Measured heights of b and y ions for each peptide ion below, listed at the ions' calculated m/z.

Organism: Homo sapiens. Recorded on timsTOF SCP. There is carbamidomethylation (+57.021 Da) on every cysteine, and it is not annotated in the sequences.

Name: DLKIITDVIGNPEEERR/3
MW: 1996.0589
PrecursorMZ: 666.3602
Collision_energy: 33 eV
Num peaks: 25
331.22 34 y2
357.21 39 b3
400.23 39 b7^2
408.20 37 y6^2
460.26 36 y3
465.23 42 y7^2
470.30 74 b4
493.74 68 y8^2
534.82 24 b10^2
550.28 59 y9^2
583.38 10 b5
589.31 12 y4
599.81 39 y10^2
640.37 20 b12^2
657.33 34 y11^2
684.43 11 b6
707.85 70 y12^2
764.39 100 y13^2
799.46 12 b7
815.40 30 y6
820.93 79 y14^2
884.98 24 y15^2
898.52 16 b8
929.44 29 y7
986.47 13 y8

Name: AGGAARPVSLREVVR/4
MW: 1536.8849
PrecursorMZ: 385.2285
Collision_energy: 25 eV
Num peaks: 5
274.19 100 y2
373.26 60 y3
502.30 63 y4
527.82 33 y9^2
581.32 82 b7

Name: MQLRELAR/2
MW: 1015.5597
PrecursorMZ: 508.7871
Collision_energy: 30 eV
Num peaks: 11
246.16 59 y2
260.11 62 b2
359.24 76 y3
373.19 24 b3
488.28 100 y4
529.29 44 b4
644.38 52 y5
658.33 65 b5
757.47 10 y6
771.42 20 b6
842.46 53 b7

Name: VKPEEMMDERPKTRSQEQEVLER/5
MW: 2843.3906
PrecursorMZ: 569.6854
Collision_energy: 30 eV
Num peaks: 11
304.16 95 y2
325.22 43 b3
417.25 100 y3
516.31 31 y4
583.31 43 b5
637.33 90 y10^2
645.36 18 y5
687.85 65 y11^2
773.42 38 y6
786.38 67 b13^2
1036.50 21 b17^2